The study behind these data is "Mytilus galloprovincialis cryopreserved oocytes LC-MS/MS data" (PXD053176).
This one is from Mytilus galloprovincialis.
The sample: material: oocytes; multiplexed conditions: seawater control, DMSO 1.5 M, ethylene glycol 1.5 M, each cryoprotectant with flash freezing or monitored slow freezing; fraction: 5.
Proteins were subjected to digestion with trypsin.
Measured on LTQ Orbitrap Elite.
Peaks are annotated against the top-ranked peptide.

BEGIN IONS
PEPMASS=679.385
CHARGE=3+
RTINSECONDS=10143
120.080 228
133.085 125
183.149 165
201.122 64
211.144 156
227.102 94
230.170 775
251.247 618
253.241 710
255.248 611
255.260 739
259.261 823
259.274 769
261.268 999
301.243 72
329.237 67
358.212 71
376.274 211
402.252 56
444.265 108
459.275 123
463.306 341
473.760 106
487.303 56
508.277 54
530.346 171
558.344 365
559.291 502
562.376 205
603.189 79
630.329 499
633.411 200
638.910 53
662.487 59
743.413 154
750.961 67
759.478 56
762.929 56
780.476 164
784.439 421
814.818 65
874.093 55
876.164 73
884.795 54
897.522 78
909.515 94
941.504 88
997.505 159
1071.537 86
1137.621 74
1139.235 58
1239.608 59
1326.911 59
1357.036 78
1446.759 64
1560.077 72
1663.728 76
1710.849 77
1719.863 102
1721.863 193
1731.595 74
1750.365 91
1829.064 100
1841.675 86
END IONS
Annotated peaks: 376.274 y1+, 463.306 y2+, 562.376 y3+, 633.411 y4+, 780.476 y5+, 909.515 y6+, 1137.621 y8+, 329.237 b1+, 444.265 b2+, 559.291 b3+, 630.329 b4+, 743.413 b5+, 997.505 b7-NH3+, 301.243 a1+, 120.080 immonium F, 230.170 cleaved tag
Potential peptides: {"(tmt)-VDDAIRDLEFAVSK(tmt)": "firm"}
Theoretical neutral mass: 2035.1356 Da
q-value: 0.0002
Protein's organism: Mytilus galloprovincialis
Precursor neutral mass: 2035.133 Da
Residues whose order the peaks leave open: D7-L8
Another precursor seems to contribute: (tmt)-TAGVPELVPLFVTVDPDRDSK(tmt), charge 4, m/z 679.13; its peaks: 402.252 b2+, 459.275 b3+, 558.344 b4+, 784.439 b6+, 897.522 b7+